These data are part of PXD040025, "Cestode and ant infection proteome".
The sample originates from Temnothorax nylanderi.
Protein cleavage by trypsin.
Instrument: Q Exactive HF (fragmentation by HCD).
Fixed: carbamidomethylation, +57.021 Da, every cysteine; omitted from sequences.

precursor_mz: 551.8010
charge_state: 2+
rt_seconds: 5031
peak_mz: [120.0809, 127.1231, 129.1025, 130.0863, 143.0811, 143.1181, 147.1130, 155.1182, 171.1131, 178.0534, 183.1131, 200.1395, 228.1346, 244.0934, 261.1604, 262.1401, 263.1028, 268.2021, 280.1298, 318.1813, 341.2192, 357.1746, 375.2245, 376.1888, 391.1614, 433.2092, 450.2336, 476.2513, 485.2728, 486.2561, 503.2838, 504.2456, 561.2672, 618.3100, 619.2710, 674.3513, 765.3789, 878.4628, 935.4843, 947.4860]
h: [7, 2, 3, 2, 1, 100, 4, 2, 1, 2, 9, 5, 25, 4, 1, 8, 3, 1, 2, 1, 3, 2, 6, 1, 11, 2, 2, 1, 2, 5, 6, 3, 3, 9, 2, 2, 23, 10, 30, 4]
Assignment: AAEMLIDAIR
Chance of being right: 45%
Other contenders: NEIKREADK (confidence 20%)
Different peptides fit this precursor.
What each peak is under the best match: 143.0811 b2